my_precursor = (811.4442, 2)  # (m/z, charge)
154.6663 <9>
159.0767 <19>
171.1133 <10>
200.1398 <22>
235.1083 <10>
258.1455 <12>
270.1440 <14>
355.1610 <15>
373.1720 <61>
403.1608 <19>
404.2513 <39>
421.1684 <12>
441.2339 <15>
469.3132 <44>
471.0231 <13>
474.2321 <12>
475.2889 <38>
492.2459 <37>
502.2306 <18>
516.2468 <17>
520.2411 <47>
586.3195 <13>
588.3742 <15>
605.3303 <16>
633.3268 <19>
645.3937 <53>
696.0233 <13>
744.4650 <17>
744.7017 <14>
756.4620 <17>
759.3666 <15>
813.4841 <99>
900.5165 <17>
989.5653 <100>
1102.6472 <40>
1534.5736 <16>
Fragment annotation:
159.0767	b(2)
171.1133	internal-IG
200.1398	internal-AK
258.1455	b(3)
355.1610	b(4)-18
373.1720	b(4)
404.2513	y(4)
475.2889	y(5)
492.2459	a(5)
502.2306	b(5)-18
520.2411	b(5)
588.3742	y(6)
605.3303	a(6)
633.3268	b(6)
645.3937	y(7)
744.4650	y(8)
759.3666	b(8)-18
989.5653	y(11)
1102.6472	y(12)
Possible peptides:
1. TGVDFIGSTVGLAKVSA [0.99]
Monoisotopic mass: 1620.8723 Da
Mass error: +1.0 ppm
Bonds covered: 10 of 16
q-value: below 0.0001
Observed mass: 1620.874 Da
Residues the ladder does not order: T1-G2, G7-T9, K14-A17

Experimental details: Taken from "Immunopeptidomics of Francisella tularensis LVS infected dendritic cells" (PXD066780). The peptides under study were measured in the absence of a protease digestion step. Run on Q Exactive.